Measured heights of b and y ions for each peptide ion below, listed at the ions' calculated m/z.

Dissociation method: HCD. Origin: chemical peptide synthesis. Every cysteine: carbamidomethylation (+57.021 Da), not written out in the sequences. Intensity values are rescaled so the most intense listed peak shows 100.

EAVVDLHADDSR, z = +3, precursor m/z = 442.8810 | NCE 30
175.12|5 y1
201.09|11 b2
262.15|100 y2
300.16|3 b3
350.65|85 y6++
377.18|13 y3
407.20|47 y7++
464.71|70 y8++
492.20|17 y4
514.25|77 b5
563.24|71 y5
563.78|14 y10++
599.30|4 y11++
700.30|37 y6
813.38|8 y7
928.41|12 y8

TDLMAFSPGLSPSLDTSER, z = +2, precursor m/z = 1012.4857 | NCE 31
175.12|6 y1
217.08|11 b2
304.16|1 y2
330.17|30 b3
391.19|3 y3
461.21|6 b4
492.24|24 y4
532.24|10 b5
607.27|7 y5
629.82|9 y12++
673.33|3 y13++
679.31|4 b6
720.35|2 y6
766.34|2 b7
807.38|2 y7
904.44|42 y8
991.47|20 y9
1104.55|4 y10
1161.57|11 y11
1258.63|100 y12
1345.66|45 y13
1492.73|27 y14
1563.76|14 y15
1694.81|2 y16

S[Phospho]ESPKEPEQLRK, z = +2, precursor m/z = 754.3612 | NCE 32
147.11|1 y1
297.05|3 b2
303.21|3 y2
384.08|3 b3
416.30|3 y3
450.25|2 y7++
514.30|8 y8++
544.36|10 y4
562.82|72 y9++
606.34|33 y10++
670.86|8 y11++
681.31|2 b11++
738.27|5 b6
770.45|100 y6
899.49|35 y7
1027.59|9 y8
1124.64|20 y9

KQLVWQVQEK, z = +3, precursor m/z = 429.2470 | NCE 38
147.11|77 y1
257.16|34 b2
276.16|74 y2
328.20|7 b5++
370.24|72 b3
404.21|43 y3
469.31|100 b4
503.28|100 y4
631.34|28 y5
655.39|25 b5
817.42|7 y6

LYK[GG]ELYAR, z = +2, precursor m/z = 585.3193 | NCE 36
175.12|21 y1
246.16|11 y2
277.15|6 b2
409.22|23 y3
447.25|8 y6++
519.29|15 b3
522.30|43 y4
528.78|8 y7++
648.34|6 b4
651.35|100 y5
893.48|96 y6
1056.55|30 y7

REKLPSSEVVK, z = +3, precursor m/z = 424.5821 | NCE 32
147.11|43 y1
246.18|23 y2
264.17|36 b4++
286.15|18 b2
312.70|5 b5++
345.25|11 y3
356.21|8 b6++
373.21|61 y7++
399.73|5 b7++
414.25|100 b3
464.25|36 b8++
474.29|7 y4
513.78|23 b9++
527.33|49 b4
561.32|26 y5
648.36|67 y6
711.41|3 b6
745.41|68 y7
927.49|12 b8
1026.56|7 b9

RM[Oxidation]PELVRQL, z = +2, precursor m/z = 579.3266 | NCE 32
449.75|50 b7++
513.78|17 b8++
628.41|33 y5
643.32|33 b5
742.39|33 b6
854.51|100 y7

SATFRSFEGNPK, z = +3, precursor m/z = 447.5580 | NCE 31
147.11|6 y1
159.08|23 b2
244.17|40 y2
260.12|1 b3
415.23|10 y4
467.74|6 y8++
541.27|28 y9++
544.27|7 y5
591.80|100 y10++
597.78|3 b11++
627.32|15 y11++
691.34|3 y6
778.37|4 y7
797.39|2 b7

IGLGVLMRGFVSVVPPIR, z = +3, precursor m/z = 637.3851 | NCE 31
171.11|16 b2
175.12|12 y1
241.66|16 y4++
284.20|4 b3
288.20|2 y2
291.19|4 y5++
341.22|5 b4
385.26|8 y3
440.29|5 b5
482.31|71 y4
522.80|2 b10++
581.38|24 y5
613.87|3 y11++
679.39|15 y12++
680.45|8 y6
735.93|52 y13++
767.48|25 y7
785.47|19 y14++
813.98|99 y15++
840.51|2 b8
866.55|6 y8
870.52|28 y16++
899.03|100 y17++
1044.60|8 b10
1143.67|3 b11
1230.70|4 b12
1329.77|3 b13

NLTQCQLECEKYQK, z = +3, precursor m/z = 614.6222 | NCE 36
138.09|15 y2++
147.11|51 y1
228.13|75 b2
275.17|29 y2
329.18|19 b3
428.21|15 y6++
438.23|78 y3
457.24|3 b4
492.73|4 y7++
549.27|15 y8++
566.33|60 y4
613.30|12 y9++
693.31|46 y10++
695.37|30 y5
757.34|6 y11++
807.87|25 y12++
855.40|100 y6
984.45|99 y7
1097.53|75 y8
1225.59|23 y9
1385.62|33 y10

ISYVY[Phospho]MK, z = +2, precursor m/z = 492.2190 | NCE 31
147.11|11 y1
201.12|26 b2
278.15|9 y2
364.19|1 b3
392.16|4 y5++
521.18|63 y3
620.25|46 y4
783.31|70 y5
837.33|3 b6
870.35|100 y6